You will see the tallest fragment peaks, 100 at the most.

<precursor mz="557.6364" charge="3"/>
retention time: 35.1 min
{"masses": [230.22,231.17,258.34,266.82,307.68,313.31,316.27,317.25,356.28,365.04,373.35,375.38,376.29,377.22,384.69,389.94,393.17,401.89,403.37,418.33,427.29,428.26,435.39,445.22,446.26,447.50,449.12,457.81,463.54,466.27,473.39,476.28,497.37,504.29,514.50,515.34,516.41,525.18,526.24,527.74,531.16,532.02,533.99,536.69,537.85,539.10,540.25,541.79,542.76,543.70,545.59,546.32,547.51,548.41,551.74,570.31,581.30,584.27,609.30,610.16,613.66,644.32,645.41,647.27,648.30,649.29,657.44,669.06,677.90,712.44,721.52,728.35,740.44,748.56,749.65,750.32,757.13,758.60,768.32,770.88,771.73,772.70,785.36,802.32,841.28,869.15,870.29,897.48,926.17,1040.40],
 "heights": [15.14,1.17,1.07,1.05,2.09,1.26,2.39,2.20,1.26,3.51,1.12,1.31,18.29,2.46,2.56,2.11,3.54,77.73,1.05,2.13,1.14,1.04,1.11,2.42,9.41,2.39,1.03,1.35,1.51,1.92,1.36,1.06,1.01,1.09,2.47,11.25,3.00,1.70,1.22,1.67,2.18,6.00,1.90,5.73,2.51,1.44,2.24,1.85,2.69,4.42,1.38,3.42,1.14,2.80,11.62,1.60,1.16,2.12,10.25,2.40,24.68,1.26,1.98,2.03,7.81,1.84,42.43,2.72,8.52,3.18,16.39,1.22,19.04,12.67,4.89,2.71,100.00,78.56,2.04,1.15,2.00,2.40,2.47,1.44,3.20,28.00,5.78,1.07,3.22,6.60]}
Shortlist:
1) (+229.16)-SEYMEGNVRK(+229.16) (prob. 99%)
Molecular formula: C66[13C]8H121N17[15N]2O22S
Calculated mass: 1669.8863 Da
Error: +0.6 ppm
Intensity explained: 34%
Bonds covered: 7 of 9
Taxon: Homo sapiens
Residues the ladder does not order: G6-N7, V8-R9
Peak assignments: y3^2 = 316.27 | y1 = 376.29 | y1 iso1 = 377.22 | y5^2 = 401.89 | a2 = 418.33 | b2 = 446.26 | y2-17 = 515.34 | y2-17 iso1 = 516.41 | y7^2 = 532.02 | precursor-18^3 = 551.74 | b3 = 609.30 | b3 iso1 = 610.16 | y8^2 = 613.66 | b9^2 = 648.30 | y9^2 = 677.90 | b4 = 740.44 | b7 = 1040.40

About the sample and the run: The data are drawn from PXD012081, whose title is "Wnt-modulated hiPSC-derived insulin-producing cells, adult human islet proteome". The sample analysed here came from Homo sapiens. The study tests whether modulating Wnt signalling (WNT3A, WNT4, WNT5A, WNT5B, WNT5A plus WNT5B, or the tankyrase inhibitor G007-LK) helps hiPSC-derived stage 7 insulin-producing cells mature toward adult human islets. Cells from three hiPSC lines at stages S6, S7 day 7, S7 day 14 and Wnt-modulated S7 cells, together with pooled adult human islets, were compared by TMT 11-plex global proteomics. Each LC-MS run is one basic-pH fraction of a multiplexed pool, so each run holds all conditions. Experimental condition: run type: fraction series; material: hiPSC-derived pancreatic endocrine cells and adult pancreatic islets (mixed in TMT pool); extract: basic pH reversed-phase peptide fraction. Protein cleavage by trypsin. Fragmentation by CID; spectra measured on Orbitrap Fusion. Fragment m/z values are accurate only to about 0.5.